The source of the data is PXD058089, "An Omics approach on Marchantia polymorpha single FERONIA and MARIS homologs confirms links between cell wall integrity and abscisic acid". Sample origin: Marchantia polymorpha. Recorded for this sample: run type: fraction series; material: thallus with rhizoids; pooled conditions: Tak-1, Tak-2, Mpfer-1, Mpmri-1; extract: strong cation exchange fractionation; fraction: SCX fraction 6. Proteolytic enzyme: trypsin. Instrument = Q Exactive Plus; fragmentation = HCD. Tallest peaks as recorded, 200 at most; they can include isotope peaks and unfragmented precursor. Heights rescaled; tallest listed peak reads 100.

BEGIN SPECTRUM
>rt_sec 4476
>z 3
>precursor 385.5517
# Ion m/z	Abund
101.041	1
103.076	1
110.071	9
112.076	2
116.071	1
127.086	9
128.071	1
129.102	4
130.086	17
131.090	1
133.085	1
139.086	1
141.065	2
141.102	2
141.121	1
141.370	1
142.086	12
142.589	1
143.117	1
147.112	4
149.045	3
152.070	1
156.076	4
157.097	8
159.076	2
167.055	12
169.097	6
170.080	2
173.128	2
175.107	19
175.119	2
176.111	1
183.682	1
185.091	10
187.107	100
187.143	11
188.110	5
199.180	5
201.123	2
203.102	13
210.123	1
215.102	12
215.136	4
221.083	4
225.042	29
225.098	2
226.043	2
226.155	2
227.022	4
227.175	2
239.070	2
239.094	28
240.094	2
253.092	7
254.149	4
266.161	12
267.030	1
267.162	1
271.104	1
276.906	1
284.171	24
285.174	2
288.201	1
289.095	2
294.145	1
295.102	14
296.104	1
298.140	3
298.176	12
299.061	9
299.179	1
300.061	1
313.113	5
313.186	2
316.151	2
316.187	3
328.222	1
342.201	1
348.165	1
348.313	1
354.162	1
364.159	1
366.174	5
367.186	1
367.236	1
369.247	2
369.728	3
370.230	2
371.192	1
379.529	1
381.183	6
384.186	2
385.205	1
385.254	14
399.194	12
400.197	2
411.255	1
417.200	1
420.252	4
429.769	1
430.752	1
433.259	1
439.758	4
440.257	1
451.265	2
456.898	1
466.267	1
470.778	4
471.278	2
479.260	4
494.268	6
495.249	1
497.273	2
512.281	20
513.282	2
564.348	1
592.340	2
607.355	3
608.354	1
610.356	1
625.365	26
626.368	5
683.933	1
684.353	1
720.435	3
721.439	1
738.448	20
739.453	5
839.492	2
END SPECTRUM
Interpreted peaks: imm(H) = 110.071; y1-H2O = 129.102; y1-NH3 = 130.086; y1-NH3 isotope = 131.090; y1 = 147.112; internal VT-CO = 173.128; internal TT-CO = 175.107; internal TT-CO isotope = 176.111; internal TT-H2O = 185.091; a2 = 187.107; a2 isotope = 188.110; internal LL-CO = 199.180; internal VT = 201.123; internal TT = 203.102; b2 = 215.102; internal DH-CO = 225.098; internal LL = 227.175; internal DH = 253.092; y2-H2O = 266.161; y2-H2O isotope = 267.162; y2 = 284.171; y2 isotope = 285.174; b3-H2O = 298.140; internal TTL-H2O = 298.176; internal TTL-H2O isotope = 299.179; y5²⁺ = 313.186; b3 = 316.151; internal TTL = 316.187; internal TLL = 328.222; internal LLD = 342.201; internal LDH = 366.174; y6²⁺ = 369.728; y6²⁺ isotope = 370.230; y3-H2O = 381.183; y3 = 399.194; y3 isotope = 400.197; b4 = 417.200; y7²⁺ = 420.252; y8²⁺ = 470.778; y8²⁺ isotope = 471.278; internal LLDH = 479.260; y4-H2O = 494.268; y4 = 512.281; y4 isotope = 513.282; y5-H2O = 607.355; y5-H2O isotope = 608.354; y5 = 625.365; y5 isotope = 626.368; y6-H2O = 720.435; y6-H2O isotope = 721.439; y6 = 738.448; y6 isotope = 739.453; y7 = 839.492
Ranked matches:
  DVTTLLLDHK [0.99]
Chemical formula: C51H87N13O17
Monoisotopic mass: 1153.6343 Da
Cleavages seen: 8 of 9
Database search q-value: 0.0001
Protein: adenine phosphoribosyltransferase (AXG93_2446s1210, A0A176W6W9)
Organism: Marchantia polymorpha
Neutral mass: 1153.633 Da